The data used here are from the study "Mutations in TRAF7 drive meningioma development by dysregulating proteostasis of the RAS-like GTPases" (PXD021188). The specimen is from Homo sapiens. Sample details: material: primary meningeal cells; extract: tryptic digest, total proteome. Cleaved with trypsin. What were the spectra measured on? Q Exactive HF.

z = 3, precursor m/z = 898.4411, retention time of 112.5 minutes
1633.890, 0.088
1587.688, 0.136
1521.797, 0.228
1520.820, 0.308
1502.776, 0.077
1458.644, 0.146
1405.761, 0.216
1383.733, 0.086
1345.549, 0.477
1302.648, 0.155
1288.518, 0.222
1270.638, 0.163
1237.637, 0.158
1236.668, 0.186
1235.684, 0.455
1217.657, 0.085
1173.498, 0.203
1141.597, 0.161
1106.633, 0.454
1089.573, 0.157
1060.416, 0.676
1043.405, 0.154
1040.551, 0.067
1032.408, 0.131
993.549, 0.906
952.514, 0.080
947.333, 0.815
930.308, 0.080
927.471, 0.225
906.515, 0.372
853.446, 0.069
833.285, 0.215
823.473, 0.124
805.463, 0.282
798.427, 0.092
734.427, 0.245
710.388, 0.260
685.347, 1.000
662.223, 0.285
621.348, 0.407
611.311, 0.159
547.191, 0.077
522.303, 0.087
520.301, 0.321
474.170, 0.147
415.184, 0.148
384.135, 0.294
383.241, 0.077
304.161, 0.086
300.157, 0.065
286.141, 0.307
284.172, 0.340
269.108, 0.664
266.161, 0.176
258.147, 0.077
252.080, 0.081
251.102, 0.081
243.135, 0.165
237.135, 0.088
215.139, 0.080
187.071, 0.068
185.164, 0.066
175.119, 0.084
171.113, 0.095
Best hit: MHDYDGNNLLDGLELSTAITHVHK (confident, 99%)
Mods: none
Molecular formula: C116H181N33O39S
Theoretical neutral mass: 2692.2915 Da
Precursor error: +3.7 ppm
Matched intensity: 71%
Bond coverage: 20 of 23
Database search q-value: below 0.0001
Species: Homo sapiens
Neutral mass: 2692.301 Da
Order not fixed by the main ion series: M1-H2, G6-N7, H23-K24
Fragment ions:
* 993.549 = y9
* 947.333 = b8
* 1060.416 = b9
* 269.108 = b2
* 1345.549 = b12
* 1235.684 = y11
* 1106.633 = y10
* 621.348 = y5
* 906.515 = y8
* 284.172 = y2
* 520.301 = y4
* 1520.820 = y14
* 286.141 = internal-LDG
* 384.135 = b3
* 662.223 = b5
* 805.463 = y7
* 734.427 = y6
* 1288.518 = b11
* 1405.761 = y13
* 833.285 = b7
* 1173.498 = b10
* 266.161 = y2-H2O
* 243.135 = internal-LE
* 1043.405 = b9-NH3
* 415.184 = internal-DGLE
* 474.170 = b8^2
* 1458.644 = b13
* 1587.688 = b14
* 171.113 = internal-GL
* 1633.890 = y15
* 237.135 = internal-HV
* 1217.657 = y11-H2O
* 930.308 = b8-NH3
* 215.139 = internal-IT
* 383.241 = y3
* 1502.776 = y14-H2O
* 547.191 = b4
* 300.157 = internal-GLE